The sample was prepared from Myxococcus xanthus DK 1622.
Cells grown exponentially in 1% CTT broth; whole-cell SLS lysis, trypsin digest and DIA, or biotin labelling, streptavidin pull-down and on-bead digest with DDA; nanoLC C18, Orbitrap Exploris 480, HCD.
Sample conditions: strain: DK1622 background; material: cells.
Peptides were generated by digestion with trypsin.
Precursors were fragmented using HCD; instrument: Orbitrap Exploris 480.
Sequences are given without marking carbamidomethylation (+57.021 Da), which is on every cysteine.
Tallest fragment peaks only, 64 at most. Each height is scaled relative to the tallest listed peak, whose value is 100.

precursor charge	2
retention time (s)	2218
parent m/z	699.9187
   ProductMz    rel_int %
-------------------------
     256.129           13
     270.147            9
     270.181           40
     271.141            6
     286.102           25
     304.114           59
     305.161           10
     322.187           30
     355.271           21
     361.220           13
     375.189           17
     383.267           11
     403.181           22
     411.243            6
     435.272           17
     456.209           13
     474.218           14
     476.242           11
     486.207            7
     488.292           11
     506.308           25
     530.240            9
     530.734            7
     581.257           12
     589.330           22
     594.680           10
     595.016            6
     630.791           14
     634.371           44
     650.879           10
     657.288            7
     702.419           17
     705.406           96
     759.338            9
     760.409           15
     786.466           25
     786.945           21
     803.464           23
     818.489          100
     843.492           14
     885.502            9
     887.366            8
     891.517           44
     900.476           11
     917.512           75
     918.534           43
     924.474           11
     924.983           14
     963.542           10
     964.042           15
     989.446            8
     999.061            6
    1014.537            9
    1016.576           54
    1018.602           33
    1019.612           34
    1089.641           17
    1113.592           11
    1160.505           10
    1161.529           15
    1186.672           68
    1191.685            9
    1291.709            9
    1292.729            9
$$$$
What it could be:
1. LVGLVNTLLDVSR	0.99
PTMs: none; Elemental formula: C62H111N17O19; Calculated mass: 1397.8242 Da; Precursor mass error: -1.0 ppm; Intensity explained: 30%; Organism: Myxococcus xanthus
Annotation:
361.220	y3
476.242	y4
589.330	y5
702.419	y6
803.464	y7
917.512	y8
1016.576	y9
1186.672	y11
270.181	b3
383.267	b4
900.476	y8-NH3
634.371	y12-H2O^2
355.271	a4
Probable second peptide in the scan: TSDVAGDGTTTATVLAQAIFR (3+, m/z 699.03): b3 304.114, y2 322.187, b4 403.181, y3 435.272, b5 474.218, y4 506.308, y6 705.406, y7 818.489, y9 1018.602, y10 1089.641